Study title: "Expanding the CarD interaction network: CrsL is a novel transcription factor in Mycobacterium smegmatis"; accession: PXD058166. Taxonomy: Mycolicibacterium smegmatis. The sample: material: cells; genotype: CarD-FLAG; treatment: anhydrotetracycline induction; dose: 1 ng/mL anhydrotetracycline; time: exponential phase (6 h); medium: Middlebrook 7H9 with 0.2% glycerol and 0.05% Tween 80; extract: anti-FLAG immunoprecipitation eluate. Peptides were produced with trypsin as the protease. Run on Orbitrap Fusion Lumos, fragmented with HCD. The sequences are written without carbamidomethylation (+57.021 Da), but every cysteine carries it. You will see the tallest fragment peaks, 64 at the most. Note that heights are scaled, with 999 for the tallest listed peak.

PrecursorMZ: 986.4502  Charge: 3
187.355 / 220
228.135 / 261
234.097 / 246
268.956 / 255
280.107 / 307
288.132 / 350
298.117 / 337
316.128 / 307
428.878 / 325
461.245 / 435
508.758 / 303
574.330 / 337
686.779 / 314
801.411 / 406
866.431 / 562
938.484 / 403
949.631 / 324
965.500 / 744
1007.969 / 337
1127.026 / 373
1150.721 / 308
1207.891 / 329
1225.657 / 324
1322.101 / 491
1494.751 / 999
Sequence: EWFDGASGEEAHFPGDFIVEYIGQTR (confidence 90%)
Modifications: none; Elemental formula: C135H185N33O43; Theoretical neutral mass: 2956.3304 Da; Backbone bonds with an ion: 7 of 25; Protein: Isoleucine--tRNA ligase (ileS, A0QX46); Position in protein: 558-583; Residues whose order the peaks leave open: E1-W2, F3-F13, P14-D16, F17-I18, E20-Y21, G23-R26
Peak annotations: [(288.132, "a2"), (298.117, "b2-H2O"), (316.128, "b2"), (461.245, "y4"), (574.330, "y5"), (866.431, "y7"), (965.500, "y8"), (1225.657, "y10"), (1494.751, "y13")]